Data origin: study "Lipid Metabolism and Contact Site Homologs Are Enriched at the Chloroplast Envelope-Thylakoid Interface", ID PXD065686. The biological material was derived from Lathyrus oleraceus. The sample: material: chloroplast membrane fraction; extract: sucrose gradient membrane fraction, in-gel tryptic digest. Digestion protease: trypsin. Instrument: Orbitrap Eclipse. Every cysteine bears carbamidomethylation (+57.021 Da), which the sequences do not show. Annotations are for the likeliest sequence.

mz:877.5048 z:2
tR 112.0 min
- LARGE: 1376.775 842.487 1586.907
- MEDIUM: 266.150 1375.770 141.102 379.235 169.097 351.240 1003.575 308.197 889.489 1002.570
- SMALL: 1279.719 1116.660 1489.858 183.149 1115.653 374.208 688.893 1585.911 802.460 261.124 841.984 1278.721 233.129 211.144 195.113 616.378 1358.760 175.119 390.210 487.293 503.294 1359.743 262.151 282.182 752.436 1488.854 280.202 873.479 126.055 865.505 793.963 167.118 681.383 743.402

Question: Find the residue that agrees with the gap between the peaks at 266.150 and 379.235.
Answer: Between the peaks lies a gap of 113.085, matching leucine or isoleucine (L/I), for which the residue mass is 113.084.

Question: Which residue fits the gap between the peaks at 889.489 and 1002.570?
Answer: Gap 113.081: leucine or isoleucine (L/I), residue mass 113.084.

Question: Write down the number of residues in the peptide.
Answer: It has 15 residues.

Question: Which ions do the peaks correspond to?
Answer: 141.10 (a2); 169.10 (b2); 175.12 (y1); 262.15 (y2); 266.15 (b3); 308.20 (int PPL); 351.24 (a4); 374.21 (int LPY); 379.24 (b4); 390.21 (y3); 487.29 (int LPYL); 503.29 (y4); 616.38 (y5); 752.44 (b7); 802.46 (y6); 841.98 (y14(2+)); 889.49 (y7); 1002.57 (y8); 1003.58 (y8 isotope); 1115.65 (y9); 1116.66 (y9 isotope); 1278.72 (y10); 1358.76 (y11-NH3); 1375.77 (y11); 1488.85 (y12); 1585.91 (y13)

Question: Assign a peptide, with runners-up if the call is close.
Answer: {"APPLPYLLSWLLQSR": "99%"}

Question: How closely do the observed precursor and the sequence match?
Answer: The mass error is +1.4 ppm, as the calculated m/z is 877.5036.

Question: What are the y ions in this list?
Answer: y1, y2, y3, y4, y5, y6, y7, y8, y9, y10, y11, y12, y13 and y14.

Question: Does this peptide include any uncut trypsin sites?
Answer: None.